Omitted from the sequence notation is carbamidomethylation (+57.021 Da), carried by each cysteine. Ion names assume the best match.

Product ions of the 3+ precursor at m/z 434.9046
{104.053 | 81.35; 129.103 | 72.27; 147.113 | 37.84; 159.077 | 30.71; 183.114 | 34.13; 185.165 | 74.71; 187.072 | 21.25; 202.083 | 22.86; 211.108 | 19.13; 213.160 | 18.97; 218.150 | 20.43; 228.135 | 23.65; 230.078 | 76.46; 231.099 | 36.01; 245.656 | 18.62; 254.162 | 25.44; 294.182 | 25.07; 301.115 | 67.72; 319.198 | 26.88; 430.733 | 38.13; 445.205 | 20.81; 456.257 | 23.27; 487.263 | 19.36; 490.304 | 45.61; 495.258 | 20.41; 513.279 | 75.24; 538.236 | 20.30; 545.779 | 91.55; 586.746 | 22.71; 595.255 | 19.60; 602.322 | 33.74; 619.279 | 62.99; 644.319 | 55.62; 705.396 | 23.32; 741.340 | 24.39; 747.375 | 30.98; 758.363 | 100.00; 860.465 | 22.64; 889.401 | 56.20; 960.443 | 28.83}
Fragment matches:
545.779 → y9^2
185.165 → a2
619.279 → y5
430.733 → y7^2
602.322 → y10^2
747.375 → y6
860.465 → y7
445.205 → internal KSDN
495.258 → y8^2
213.160 → b2
Proposed peptides:
* VLTELKSDNQR, 0.99
Molecular formula: C54H95N17O20
Matched intensity: 26%
Bond coverage: 6 of 10
From protein: Protein phosphatase 1 regulatory subunit 12B (Ppp1r12b, Q8BG95)
Protein positions: 949-959
Measured neutral mass: 1301.692 Da
Order taken from the database: S7-R11

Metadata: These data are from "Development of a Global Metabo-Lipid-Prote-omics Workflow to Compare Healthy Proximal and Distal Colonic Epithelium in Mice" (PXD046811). Species of origin: Mus musculus. Recorded for this sample: genotype: wild type; health: healthy. Enzyme used for proteolysis: trypsin. Setup: Q Exactive HF-X, HCD.